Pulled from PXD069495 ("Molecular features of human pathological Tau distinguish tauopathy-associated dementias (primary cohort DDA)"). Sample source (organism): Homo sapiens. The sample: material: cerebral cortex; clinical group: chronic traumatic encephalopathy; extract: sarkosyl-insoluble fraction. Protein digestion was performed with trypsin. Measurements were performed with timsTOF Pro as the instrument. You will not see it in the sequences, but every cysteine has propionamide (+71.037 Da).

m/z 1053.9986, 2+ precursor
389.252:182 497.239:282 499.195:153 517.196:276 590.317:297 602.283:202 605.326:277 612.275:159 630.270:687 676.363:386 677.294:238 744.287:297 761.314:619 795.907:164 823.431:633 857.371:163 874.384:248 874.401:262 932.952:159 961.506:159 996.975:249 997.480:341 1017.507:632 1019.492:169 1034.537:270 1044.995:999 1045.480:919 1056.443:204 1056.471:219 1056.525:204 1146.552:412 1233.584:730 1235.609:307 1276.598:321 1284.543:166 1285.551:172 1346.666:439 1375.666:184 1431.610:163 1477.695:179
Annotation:
- y3, 389.252
- b5, 517.196
- y5, 605.326
- b6-H2O, 612.275
- b6, 630.270
- y6, 676.363
- b7-NH3, 744.287
- b7, 761.314
- y14^2, 795.907
- y7, 823.431
- b8-NH3, 857.371
- b8, 874.401
- y9, 1017.507
- precursor-H2O^2, 1044.995
- precursor-NH3^2, 1045.480
- y10, 1146.552
- y11, 1233.584
- b12, 1284.543
- b12+i, 1285.551
- y12, 1346.666
- b13, 1431.610
- y13, 1477.695
Assignment: DETGNLMISEGHFASETIR - secure
PTMs: none
Elemental formula: C88H139N25O33S
Theoretical neutral mass: 2105.9688 Da
Mass error: +6.6 ppm
Intensity explained: 68%
Bonds covered: 10 of 18
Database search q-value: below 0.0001
Protein match: Spectrin alpha chain, non-erythrocytic 1 (SPTAN1, Q13813)
Residues: 103-121
Taxon: Homo sapiens
Specificity: one end was not made by the enzyme
Residues whose order the peaks leave open: D1-N5, G11-H12, S15-E16, T17-R19